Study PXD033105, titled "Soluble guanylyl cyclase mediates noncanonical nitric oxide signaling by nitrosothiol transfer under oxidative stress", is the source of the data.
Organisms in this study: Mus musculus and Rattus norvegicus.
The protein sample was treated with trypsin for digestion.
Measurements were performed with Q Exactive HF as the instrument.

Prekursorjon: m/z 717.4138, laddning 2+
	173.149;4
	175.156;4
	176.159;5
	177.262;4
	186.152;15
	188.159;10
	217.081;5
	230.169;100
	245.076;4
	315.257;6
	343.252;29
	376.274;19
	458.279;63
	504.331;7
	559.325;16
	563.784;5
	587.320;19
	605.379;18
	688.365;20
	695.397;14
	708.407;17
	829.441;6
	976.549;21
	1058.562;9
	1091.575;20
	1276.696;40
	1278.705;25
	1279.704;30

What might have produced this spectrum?
(tmt)-LDEEITQK(tmt) (very high)

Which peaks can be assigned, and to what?
217.081 -> int(DE-CO), 230.169 -> whole tag, 245.076 -> int(DE), 315.257 -> a1+, 343.252 -> b1+, 376.274 -> y1+, 458.279 -> b2+, 504.331 -> y2+, 559.325 -> a3+, 587.320 -> b3+, 605.379 -> y3+, 708.407 -> precursor-H2O++, 829.441 -> b5+, 976.549 -> y6+, 1058.562 -> b7+, 1091.575 -> y7+

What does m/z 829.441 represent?
Identity of m/z 829.441: b5+ - the first 5 residues (LDEEI), charge 1+.

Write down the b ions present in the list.
b1, b2, b3, b5 and b7.